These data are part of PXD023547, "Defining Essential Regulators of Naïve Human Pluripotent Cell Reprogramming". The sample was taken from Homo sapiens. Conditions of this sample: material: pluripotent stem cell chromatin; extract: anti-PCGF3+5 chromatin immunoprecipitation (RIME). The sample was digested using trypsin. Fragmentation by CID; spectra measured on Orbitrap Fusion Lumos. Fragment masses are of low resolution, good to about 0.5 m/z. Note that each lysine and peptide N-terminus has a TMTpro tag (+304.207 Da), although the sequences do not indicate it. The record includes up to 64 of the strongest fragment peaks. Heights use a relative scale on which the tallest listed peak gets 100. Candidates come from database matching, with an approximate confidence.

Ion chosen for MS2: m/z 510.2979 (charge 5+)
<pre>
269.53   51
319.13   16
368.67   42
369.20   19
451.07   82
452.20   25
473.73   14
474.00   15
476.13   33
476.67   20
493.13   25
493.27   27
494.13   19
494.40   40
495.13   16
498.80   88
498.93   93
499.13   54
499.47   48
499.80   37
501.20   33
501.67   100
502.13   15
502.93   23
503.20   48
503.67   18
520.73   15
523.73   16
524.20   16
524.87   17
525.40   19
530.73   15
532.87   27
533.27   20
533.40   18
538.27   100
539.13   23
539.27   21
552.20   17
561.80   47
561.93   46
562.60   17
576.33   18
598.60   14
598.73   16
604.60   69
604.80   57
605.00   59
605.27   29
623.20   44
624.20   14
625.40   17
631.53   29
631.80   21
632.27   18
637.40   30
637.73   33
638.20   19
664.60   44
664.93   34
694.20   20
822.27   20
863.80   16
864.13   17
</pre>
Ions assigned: 451.07 = y1, 538.27 = y2, 637.40 = y3, 604.80 = y11(3+), 476.13 = b2, 623.20 = b3, 532.87 = b7(2+), 864.13 = b10(2+), 605.27 = b3-18, 452.20 = y1 iso1, 539.13 = y2 iso1, 624.20 = b3 iso1
Best match: NGFIQSLKDDPSVSK
Confidence in the match: confident, 99%
Runners-up: none
Molecular formula: C95[13C]21H190N22[15N]6O34 | Theoretical neutral mass: 2546.4526 Da | Intensity explained: 23% | Cleavages seen: 8 of 14 | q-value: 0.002 | Protein match: Immunoglobulin G-binding protein A (spa, P38507) | Protein's organism: Staphylococcus aureus | Measured neutral mass: 2546.453 Da | Stretches of unproven order: N1-G2, Q5-L7, K8-D10, P11-S12